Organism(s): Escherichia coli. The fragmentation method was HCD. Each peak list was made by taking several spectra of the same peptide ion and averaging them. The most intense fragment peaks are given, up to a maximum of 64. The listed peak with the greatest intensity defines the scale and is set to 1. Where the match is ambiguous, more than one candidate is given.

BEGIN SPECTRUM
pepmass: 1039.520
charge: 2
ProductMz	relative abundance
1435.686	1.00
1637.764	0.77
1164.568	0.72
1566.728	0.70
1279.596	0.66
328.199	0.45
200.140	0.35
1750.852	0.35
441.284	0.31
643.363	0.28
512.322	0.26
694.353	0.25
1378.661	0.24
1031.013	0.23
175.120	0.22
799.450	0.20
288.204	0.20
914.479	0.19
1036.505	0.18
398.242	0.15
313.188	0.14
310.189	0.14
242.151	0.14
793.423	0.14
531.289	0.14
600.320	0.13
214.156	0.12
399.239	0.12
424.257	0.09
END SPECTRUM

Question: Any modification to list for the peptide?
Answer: None.

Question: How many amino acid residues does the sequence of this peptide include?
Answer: 19 amino acid residues.

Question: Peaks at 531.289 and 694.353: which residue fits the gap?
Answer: The separation is 163.064, consistent with tyrosine (Y) at residue mass 163.063.

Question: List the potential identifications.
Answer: AKQIAMGVDGANEVYNEIR [99%]

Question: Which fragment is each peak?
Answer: y13 1435.686, y15 1637.764, y10 1164.568, y14 1566.728, y11 1279.596, b3 328.199, b2 200.140, y16 1750.852, b4 441.284, b6 643.363, b5 512.322, y5 694.353, y12 1378.661, precursor-NH3 2+ 1031.013, y1 175.120, b8 799.450, y2 288.204, b9 914.479, y8 1036.505, int(QIA) 313.188, b3-H2O 310.189, int(QI) 242.151, y6 793.423, y4 531.289, int(QI-CO) 214.156, y3-H2O 399.239, b4-NH3 424.257

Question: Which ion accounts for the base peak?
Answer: The signal at m/z 1435.686 corresponds to y13, namely the last 13 residues (GVDGANEVYNEIR), charge 1+.

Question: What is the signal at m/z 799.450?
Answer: m/z 799.450 corresponds to b8, i.e. the first 8 residues (AKQIAMGV), charge 1+.